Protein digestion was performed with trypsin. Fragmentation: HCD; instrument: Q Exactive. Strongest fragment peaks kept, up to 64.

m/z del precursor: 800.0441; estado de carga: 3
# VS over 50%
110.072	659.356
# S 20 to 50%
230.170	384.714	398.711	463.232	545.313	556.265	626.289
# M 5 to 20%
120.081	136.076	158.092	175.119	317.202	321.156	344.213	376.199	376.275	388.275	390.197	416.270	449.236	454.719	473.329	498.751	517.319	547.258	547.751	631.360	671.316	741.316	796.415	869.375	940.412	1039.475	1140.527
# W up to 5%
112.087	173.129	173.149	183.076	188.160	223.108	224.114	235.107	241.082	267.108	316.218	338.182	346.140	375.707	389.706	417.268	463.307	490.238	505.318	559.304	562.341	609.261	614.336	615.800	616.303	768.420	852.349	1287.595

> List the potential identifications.
#1 [+229.1629]-SVENHEADFTVAQDGSGSYR: 0.99

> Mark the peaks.
imm H 110.072 | b4 659.356 | tag ion 230.170 | y6 626.289 | b5 2+ 398.711 | b8 2+ 556.265 | b3 545.313 | b6 2+ 463.232 | y9 940.412 | a4 631.360 | y1 175.119 | b2 416.270 | b1 317.202 | b7 2+ 498.751 | b8-NH3 2+ 547.751 | b6-NH3 2+ 454.719 | b5-NH3 2+ 390.197 | b10-H2O 2+ 671.316 | b5 796.415 | imm Y 136.076 | imm F 120.081 | y2-NH3 321.156 | a2 388.275 | y11 1140.527 | y7 741.316 | y10 1039.475 | a3 517.319 | y1-NH3 158.092 | y8 869.375 | b8-H2O 2+ 547.258 | y6-NH3 609.261 | b7-NH3 2+ 490.238 | internal-HE 267.108 | y12 1287.595 | a5 768.420 | imm R-NH3 112.087 | b5-H2O 2+ 389.706 | y2 338.182 | y8-NH3 852.349

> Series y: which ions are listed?
y1, y2, y6, y7, y8, y9, y10, y11 and y12.

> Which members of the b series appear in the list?
b1, b2, b3, b4, b5, b6, b7 and b8.

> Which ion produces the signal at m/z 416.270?
The signal at m/z 416.270 is annotated b2: the first 2 residues (SV), charge 1+.